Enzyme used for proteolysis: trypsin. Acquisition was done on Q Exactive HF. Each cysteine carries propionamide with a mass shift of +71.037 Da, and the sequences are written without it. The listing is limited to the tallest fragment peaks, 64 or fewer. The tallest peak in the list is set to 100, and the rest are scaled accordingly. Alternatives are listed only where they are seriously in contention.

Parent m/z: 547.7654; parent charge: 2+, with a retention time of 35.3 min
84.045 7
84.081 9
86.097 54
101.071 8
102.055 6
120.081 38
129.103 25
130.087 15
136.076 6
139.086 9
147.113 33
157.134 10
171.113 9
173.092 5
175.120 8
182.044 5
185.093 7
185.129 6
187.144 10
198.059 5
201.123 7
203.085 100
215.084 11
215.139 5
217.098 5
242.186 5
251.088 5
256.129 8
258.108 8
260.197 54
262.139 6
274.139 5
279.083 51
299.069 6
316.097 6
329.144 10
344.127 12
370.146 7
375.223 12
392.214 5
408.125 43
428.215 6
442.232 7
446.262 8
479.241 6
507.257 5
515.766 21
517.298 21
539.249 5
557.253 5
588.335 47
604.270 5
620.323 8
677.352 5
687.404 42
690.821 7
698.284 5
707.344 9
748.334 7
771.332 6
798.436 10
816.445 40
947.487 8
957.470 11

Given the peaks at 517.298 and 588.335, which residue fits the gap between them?
Observed difference: 71.037. Matching residue: alanine (A). Residue mass: 71.037.

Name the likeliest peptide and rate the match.
M[+15.9949]MEVAAADIK (prob. 90%); MM[+15.9949]EVAAADIK (prob. 5%)

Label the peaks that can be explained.
- 84.045: imm. E-H2O
- 84.081: imm. K-NH3
- 86.097: imm. L/I
- 102.055: imm. E
- 129.103: y1-H2O
- 130.087: y1-NH3
- 147.113: y1
- 171.113: int. VA
- 215.084: b2-CH4SO
- 242.186: y2-H2O
- 251.088: a2
- 258.108: int. AAD
- 260.197: y2
- 279.083: b2
- 329.144: int. AAAD
- 344.127: b3-CH4SO
- 375.223: y3
- 408.125: b3
- 446.262: y4
- 515.766: precursor-CH4SO²⁺
- 517.298: y5
- 539.249: precursor-NH3²⁺
- 588.335: y6
- 687.404: y7
- 771.332: b8-CH4SO
- 798.436: y8-H2O
- 816.445: y8
- 947.487: y9

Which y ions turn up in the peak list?
y1, y2, y3, y4, y5, y6, y7, y8 and y9.